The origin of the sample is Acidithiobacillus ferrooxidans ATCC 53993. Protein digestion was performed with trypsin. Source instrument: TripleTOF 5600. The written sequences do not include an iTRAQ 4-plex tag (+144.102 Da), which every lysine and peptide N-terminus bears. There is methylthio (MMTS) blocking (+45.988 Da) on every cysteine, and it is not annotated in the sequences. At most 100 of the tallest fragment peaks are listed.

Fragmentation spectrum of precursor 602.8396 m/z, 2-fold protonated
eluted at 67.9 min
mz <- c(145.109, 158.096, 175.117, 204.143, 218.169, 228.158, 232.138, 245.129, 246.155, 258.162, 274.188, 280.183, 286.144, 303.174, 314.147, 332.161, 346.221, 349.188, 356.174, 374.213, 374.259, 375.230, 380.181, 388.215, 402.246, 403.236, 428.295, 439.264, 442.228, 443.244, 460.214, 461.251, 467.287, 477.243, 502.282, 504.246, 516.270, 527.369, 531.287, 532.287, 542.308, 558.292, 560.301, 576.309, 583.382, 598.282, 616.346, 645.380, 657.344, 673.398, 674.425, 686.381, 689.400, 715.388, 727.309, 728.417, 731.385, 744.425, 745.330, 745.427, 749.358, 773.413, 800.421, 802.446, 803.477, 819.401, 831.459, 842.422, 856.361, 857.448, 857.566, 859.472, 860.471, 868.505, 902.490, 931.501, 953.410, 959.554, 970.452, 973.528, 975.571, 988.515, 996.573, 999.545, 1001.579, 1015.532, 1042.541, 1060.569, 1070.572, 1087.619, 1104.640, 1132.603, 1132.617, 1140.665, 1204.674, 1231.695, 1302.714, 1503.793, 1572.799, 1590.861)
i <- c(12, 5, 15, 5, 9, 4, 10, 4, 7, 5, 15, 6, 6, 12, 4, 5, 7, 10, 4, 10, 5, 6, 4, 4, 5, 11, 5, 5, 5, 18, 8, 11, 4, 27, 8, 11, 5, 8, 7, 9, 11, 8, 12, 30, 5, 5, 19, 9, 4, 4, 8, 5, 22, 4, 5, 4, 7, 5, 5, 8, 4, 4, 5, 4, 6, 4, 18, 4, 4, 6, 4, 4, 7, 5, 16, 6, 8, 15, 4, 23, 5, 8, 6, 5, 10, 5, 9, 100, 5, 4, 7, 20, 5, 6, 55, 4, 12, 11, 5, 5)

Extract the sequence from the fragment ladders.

Charge 2+ and m/z 602.8396 put the neutral mass of the precursor at 1203.665 Da.

The y ladder begins at 19.018 (water plus a proton) and is read from the C-terminus:
y1 175.117: +156.099 = R
y2 274.188: +99.071 = V
y3 403.236: +129.048 = E
y 744.425: +341.189 = a gap that this step does not resolve
y 831.459: +87.034 = S
y 902.490: +71.031 = A
y 973.528: +71.038 = A
Subtract the last y ion from the whole peptide (MH+): 231.14 = S with the terminal +144.10

The b ladder begins at 1.007 (a proton) and is read from the N-terminus:
b1 232.138: +231.131 = S with the terminal +144.10
b2 303.174: +71.036 = A
b3 374.213: +71.039 = A
b4 461.251: +87.038 = S
b6 673.398: +212.147 = a gap that could be L/I + V
b7 802.446: +129.048 = E
b8 931.501: +129.055 = E
Step from the last b ion to MH+ less water: 255.16 = a gap that could be R + V

Putting the steps together: SAAS[212.147 Da]EEVR. This is not a full sequence.

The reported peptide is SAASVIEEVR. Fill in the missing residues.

VI weighs 212.152, for the gap of 212.147.
The peptide's calculated mass is 1203.658 Da.

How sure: 99%
Peaks accounted for: whole tag 145.109; y1 175.117; a1 204.143; b1 232.138; y2 274.188; b2 303.174; a3 346.221; b3 374.213; y3 403.236; b4-H2O 443.244; b4 461.251; b5-H2O 542.308; b6 673.398; y6 744.425; b7 802.446; y7 831.459; y8 902.490; b8 931.501; y9 973.528